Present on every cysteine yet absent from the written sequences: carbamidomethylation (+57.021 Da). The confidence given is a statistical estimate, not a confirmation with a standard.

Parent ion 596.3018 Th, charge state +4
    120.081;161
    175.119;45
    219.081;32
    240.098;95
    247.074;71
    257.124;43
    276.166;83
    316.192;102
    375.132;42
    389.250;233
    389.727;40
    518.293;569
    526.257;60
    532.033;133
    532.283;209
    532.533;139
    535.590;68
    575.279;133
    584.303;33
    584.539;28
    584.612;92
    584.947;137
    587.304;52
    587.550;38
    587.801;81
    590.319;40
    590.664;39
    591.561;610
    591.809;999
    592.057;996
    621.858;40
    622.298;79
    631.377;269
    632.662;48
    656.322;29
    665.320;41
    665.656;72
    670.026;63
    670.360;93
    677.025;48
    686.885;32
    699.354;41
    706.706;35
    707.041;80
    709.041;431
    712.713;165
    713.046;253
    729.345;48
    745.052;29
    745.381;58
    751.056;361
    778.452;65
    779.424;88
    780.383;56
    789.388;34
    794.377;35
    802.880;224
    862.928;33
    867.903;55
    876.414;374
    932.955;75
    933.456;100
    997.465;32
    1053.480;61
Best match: MDQINHTNVKEFFFLELTR, 0.99
Monoisotopic mass: 2381.1838 Da
Error: -2.4 ppm
Share of listed intensity explained: 45%
Bonds covered: 11 of 18
Measured neutral mass: 2381.178 Da
Order taken from the database: I4-V9, K10-F12
Labelled peaks: 175.119 = y1, 276.166 = y2, 389.250 = y3, 518.293 = y4, 631.377 = y5, 316.192 = y5(2+), 778.452 = y6, 389.727 = y6(2+), 670.026 = y16(3+), 712.713 = y17(3+), 751.056 = y18(3+), 247.074 = b2, 375.132 = b3, 1053.480 = b9, 729.345 = b12(2+), 802.880 = b13(2+), 535.590 = b13(3+), 876.414 = b14(2+), 584.612 = b14(3+), 932.955 = b15(2+), 665.320 = b16(3+), 867.903 = b14-NH3(2+), 219.081 = a2, 120.081 = imm. F, 584.947 = b14(3+) isotope, 665.656 = b16(3+) isotope, 670.360 = y16(3+) isotope, 713.046 = y17(3+) isotope, 933.456 = b15(2+) isotope

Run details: The sample: run type: standard. Fragmentation type: HCD. These are synthetic peptides, not a digest.